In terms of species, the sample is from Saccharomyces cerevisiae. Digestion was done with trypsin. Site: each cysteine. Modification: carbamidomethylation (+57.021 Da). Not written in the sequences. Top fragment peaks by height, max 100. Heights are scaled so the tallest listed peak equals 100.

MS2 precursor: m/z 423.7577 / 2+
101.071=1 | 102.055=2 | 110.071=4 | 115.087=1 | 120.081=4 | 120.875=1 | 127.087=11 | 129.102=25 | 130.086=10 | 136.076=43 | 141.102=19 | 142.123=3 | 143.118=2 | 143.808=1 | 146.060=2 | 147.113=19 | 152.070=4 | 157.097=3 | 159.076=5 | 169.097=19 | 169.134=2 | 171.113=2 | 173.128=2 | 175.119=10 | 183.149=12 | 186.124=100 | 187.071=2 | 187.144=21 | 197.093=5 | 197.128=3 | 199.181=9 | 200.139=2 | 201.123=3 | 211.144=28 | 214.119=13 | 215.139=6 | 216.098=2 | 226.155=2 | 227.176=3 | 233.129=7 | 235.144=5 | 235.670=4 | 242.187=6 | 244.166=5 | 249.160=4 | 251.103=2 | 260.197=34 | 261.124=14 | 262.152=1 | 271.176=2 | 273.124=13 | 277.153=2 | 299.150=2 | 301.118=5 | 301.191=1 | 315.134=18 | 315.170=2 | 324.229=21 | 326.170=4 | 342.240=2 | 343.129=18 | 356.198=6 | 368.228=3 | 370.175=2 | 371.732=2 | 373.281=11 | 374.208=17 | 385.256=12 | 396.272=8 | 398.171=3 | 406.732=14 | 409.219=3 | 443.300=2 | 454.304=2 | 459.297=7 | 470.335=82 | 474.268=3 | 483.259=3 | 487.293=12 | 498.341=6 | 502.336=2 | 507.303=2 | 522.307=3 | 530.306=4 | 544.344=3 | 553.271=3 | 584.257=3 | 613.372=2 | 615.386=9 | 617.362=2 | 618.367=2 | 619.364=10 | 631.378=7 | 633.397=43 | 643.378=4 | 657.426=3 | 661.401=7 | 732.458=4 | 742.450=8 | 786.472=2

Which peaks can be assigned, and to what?
y1 +K 147.113, y2 +L 260.197, y3 +L 373.281, y4 +P 470.335, y4++ 235.670, y5 +Y 633.397, b2 +NV 214.119, y1-H2O 129.102, y1-NH3 130.086, y2-H2O 242.187, b2-NH3 197.093, a2 186.124, int PL-CO 183.149, int LL-CO 199.181, int PL 211.144, int LL 227.176, int YP-CO 233.129, int YP 261.124, int PLL 324.229, int YPL 374.208, int YPLL 487.293, immonium Y 136.076

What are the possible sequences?
NVYPLLK (almost certain, 99%)
Likely interfering peptide: LTIGVELTAKPK (3+, m/z 423.93): b2 215.139, y2 244.166, y4 443.300, y5 544.344, y6 657.426, y7 786.472